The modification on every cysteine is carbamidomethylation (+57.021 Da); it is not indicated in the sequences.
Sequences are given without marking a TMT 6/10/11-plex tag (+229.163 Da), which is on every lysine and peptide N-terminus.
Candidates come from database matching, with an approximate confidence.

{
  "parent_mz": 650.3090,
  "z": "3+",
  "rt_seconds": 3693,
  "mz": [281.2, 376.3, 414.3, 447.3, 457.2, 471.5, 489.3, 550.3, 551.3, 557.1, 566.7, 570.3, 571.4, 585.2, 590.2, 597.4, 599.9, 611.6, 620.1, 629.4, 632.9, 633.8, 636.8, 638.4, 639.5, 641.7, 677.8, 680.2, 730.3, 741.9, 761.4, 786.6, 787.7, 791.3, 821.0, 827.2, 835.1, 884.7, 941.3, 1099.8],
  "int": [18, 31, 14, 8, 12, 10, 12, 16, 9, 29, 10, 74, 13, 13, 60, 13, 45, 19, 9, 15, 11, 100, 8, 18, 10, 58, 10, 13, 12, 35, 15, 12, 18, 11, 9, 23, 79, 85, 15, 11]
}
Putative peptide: QVLPCPDDCPAWVY (90%)
Formula: C85[13C]4H130N19[15N]O25S2; Calculated monoisotopic mass: 1947.9062 Da; Mass error: -0.5 ppm; Intensity explained: 32%; Cleavages seen: 5 of 13; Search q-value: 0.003; From protein: Tyrosine-protein kinase transmembrane receptor ROR2 (ROR2, Q01974); Taxon: Homo sapiens; Precursor neutral mass: 1947.905 Da; Order not shown by the fragments: Q1-V2, P4-A11
Peak assignments:
ion	m/z
y2 +VY	281.2
b2 +QV	457.2
b3 +L	570.3
b11^2	741.9
b12^2 +W	835.1
b13^2 +V	884.7
b3 isotope	571.4

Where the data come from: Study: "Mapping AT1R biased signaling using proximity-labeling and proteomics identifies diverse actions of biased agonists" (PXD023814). The specimen is from Homo sapiens. Sample conditions: material: cells (streptavidin-enriched proximity-labeled proteins); genotype: doxycycline-inducible AT1R-APEX overexpression; extract: biotin-streptavidin enrichment; method: TMT multiplexed labeling, Orbitrap. The digesting enzyme was trypsin. Fragmentation | CID. The fragment scans are low resolution (about ±0.5 m/z).